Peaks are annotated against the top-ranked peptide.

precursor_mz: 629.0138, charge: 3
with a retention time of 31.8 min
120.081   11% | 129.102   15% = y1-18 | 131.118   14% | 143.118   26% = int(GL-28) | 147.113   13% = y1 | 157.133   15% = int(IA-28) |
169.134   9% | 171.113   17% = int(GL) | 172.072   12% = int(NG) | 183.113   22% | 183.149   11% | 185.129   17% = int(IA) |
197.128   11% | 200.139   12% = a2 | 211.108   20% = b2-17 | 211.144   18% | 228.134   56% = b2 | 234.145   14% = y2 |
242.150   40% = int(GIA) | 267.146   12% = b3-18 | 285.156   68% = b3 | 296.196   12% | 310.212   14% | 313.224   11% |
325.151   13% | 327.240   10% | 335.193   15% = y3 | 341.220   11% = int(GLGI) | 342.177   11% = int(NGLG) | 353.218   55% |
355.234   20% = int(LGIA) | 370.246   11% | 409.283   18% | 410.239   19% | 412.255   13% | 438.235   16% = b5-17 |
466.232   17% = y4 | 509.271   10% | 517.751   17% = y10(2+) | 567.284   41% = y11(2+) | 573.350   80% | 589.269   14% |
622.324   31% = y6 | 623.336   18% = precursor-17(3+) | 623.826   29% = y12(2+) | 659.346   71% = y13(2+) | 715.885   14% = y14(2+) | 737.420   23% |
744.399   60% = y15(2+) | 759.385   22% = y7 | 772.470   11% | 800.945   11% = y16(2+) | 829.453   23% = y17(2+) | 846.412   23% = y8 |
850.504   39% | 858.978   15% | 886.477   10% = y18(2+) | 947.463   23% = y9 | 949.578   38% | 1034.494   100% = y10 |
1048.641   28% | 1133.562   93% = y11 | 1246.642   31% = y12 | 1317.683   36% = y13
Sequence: LNGLGIAIVSTSHGVMTSK
ID confidence: very strong
Mods: none | Chemical formula: C81H141N23O26S | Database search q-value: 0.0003 | Protein: Small ribosomal subunit protein uS8 (rpsH, F0RF06) | Organism: Cellulophaga lytica | Order not shown by the fragments: G14-V15

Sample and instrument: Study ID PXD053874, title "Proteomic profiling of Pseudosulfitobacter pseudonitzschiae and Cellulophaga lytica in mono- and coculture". The study covers Cellulophaga lytica and Pseudosulfitobacter pseudonitzschiae. Sample details: material: cells from agar colonies; medium: RMAR agar (1.2% agar). The enzyme used for digestion was trypsin. The instrument in this experiment was Orbitrap Exploris 480; ions were fragmented by HCD.